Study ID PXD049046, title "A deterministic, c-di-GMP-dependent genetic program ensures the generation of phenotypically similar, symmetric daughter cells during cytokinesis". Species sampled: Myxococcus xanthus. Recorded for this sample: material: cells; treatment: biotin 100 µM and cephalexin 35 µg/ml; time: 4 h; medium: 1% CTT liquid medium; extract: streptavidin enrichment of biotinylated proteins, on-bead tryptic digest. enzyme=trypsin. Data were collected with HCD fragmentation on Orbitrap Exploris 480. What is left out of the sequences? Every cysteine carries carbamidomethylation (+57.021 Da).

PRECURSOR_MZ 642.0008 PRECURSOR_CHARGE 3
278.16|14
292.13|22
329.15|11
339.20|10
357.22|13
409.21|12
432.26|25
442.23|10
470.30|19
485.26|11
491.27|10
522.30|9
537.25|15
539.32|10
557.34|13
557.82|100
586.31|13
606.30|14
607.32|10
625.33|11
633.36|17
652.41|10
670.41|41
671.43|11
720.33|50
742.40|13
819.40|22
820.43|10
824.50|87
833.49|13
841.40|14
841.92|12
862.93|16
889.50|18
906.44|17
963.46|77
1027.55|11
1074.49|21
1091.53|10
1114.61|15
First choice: DKLLSIYQGSVNDNVMK
Certainty: near certain
Modifications: none; Monoisotopic mass: 1922.9772 Da; Mass error: +1.8 ppm; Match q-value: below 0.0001; Observed mass: 1922.981 Da; Stretches of unproven order: D1-L3, N12-D13, N14-V15, M16-K17
Annotation: 278.16 (y2); 292.13 (YQ internal); 329.15 (VND internal); 339.20 (b3-H2O); 357.22 (b3); 470.30 (b4); 491.27 (y4); 537.25 (y10-H2O²⁺); 539.32 (b5-H2O); 557.34 (b5); 652.41 (b6-H2O); 670.41 (b6); 720.33 (y6); 819.40 (y7); 833.49 (b7); 906.44 (y8); 963.46 (y9); 1074.49 (y10-NH3); 1091.53 (y10)